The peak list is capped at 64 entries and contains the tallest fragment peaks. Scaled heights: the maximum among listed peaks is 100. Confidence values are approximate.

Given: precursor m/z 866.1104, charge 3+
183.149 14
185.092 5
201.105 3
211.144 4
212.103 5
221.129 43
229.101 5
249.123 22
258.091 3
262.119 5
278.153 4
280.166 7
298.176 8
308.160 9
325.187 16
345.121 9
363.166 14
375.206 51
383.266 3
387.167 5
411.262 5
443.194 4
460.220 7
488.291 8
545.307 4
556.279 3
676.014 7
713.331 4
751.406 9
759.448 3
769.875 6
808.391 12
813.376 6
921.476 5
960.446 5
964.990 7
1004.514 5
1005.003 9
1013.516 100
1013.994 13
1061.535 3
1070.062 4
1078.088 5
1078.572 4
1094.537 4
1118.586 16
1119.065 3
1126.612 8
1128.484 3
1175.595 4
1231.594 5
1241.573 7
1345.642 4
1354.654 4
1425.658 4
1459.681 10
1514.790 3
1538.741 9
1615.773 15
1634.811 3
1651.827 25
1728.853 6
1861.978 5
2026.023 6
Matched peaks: 759.448: y7+, 1514.790: y14+, 1078.088: y20++, 1126.612: y21++, 751.406: y21+++, 258.091: b2+, 345.121: b3+
Peptide: C[Carbamidomethyl]PSPPMVSLITFGGQHQGIFGLPR
Assignment confidence: 60%
Not ruled out: none of these, probability 40%
Measured neutral mass: 2595.309 Da
Apparently also in the isolation window: TFNPIPSIIGVNNHEC[Carbamidomethyl]GFLLPMK, 3+, precursor 866.78. Ions: 249.123: b2+, 278.153: y2+, 363.166: b3+, 375.206: y3+, 460.220: b4+, 488.291: y4+, 1094.537: y9+, 1231.594: y10+, 1345.642: y11+, 1459.681: y12+, 1615.773: y14+, 1728.853: y15+, 2026.023: y18+

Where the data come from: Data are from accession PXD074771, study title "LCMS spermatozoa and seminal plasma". This one is from Equus caballus. Paired proteomic comparison of seminal plasma and spermatozoa fractions obtained from the same ejaculates of adult stallions. The aim is to compare abundance-based functional specialization between the two semen compartments. Ejaculates separated into seminal plasma and sperm pellet; proteins digested and analysed by Vanquish nanoLC with Orbitrap Exploris 240 in DDA mode; Sequest HT search against horse UniProt proteome, 1% FDR. Conditions of this sample: material: seminal plasma. Protein digestion was performed with trypsin. The data were collected using HCD fragmentation.